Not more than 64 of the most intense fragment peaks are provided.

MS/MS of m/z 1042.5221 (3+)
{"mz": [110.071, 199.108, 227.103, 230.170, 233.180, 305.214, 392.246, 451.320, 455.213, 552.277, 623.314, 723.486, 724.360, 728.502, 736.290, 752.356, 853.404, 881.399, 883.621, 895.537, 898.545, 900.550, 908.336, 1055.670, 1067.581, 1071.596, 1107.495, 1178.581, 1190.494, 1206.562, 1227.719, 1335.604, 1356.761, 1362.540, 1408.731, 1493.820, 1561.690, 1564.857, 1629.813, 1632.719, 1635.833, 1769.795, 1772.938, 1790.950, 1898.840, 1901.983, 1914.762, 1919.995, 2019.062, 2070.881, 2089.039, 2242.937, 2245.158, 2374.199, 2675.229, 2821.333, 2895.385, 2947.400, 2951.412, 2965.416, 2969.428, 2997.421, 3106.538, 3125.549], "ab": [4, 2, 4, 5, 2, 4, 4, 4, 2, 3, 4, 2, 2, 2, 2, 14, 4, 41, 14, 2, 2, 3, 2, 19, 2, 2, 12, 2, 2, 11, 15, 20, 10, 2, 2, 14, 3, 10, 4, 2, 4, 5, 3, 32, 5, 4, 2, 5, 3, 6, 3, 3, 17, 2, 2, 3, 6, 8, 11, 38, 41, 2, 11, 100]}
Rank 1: [TMTpro]-SC[Carbamidomethyl]AEEPEVEPEAHEGDGDK[TMTpro]K[TMTpro]
P(correct): 99%
Competing matches: nothing close
Calculated mass: 3124.5441 Da | Error: +0.1 ppm | Species: Rattus norvegicus | Neutral mass: 3124.544 Da
Matched peaks:
| m/z | ion |
|---|---|
| 451.320 | y1 |
| 883.621 | y2 |
| 1055.670 | y4 |
| 1227.719 | y6 |
| 1356.761 | y7 |
| 1493.820 | y8 |
| 1564.857 | y9 |
| 1790.950 | y11 |
| 1919.995 | y12 |
| 2019.062 | y13 |
| 2245.158 | y15 |
| 2374.199 | y16 |
| 392.246 | b1 |
| 552.277 | b2 |
| 623.314 | b3 |
| 752.356 | b4 |
| 881.399 | b5 |
| 1107.495 | b7 |
| 1206.562 | b8 |
| 1335.604 | b9 |
| 1561.690 | b11 |
| 1769.795 | b13 |
| 1898.840 | b14 |
| 2070.881 | b16 |
| 2242.937 | b18 |
| 2675.229 | b19 |
| 1772.938 | y11-H2O |
| 1901.983 | y12-H2O |
| 724.360 | a4 |
| 853.404 | a5 |
| 3125.549 | prec |
| 199.108 | int. EP-CO |
| 227.103 | int. EP |
| 455.213 | int. EPEV |
| 110.071 | H immonium |
| 305.214 | whole tag |

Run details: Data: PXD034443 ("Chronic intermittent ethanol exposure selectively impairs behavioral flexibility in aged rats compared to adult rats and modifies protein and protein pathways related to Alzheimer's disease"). Material from Rattus norvegicus was analysed. Experimental condition: material: hippocampus; time: young adult (8 weeks old at start); tmt mix: ethanol gavage and water gavage rats; fraction: 9. Digestion of the proteins employed trypsin. The data come from Q Exactive HF.